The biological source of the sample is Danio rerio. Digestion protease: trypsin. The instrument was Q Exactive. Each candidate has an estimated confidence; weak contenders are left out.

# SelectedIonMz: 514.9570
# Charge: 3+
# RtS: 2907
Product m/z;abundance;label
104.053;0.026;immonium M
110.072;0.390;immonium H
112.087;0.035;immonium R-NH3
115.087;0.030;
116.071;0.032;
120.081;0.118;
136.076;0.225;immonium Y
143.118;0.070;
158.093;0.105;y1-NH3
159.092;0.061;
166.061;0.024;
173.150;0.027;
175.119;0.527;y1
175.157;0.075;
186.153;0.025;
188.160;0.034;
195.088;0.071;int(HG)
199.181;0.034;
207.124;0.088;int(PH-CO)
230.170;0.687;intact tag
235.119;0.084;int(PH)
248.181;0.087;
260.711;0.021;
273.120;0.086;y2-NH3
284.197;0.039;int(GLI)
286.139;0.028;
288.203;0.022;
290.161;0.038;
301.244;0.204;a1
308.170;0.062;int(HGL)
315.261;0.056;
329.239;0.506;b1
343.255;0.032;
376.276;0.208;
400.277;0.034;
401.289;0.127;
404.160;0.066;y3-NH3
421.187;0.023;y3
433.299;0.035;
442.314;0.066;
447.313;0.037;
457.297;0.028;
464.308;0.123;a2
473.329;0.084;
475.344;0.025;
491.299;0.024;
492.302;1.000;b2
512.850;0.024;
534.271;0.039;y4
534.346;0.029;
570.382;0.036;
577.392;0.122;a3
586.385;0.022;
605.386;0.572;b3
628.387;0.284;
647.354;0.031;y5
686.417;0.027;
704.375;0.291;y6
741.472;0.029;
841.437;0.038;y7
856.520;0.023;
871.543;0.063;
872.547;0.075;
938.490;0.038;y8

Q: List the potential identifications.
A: [TMT6plex]-VYIPHGLIMDR
Estimated probability: 99%

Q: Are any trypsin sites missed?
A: Missed sites: 0.

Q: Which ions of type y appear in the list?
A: y1, y3, y4, y5, y6, y7 and y8.

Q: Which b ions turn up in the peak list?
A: b1, b2 and b3.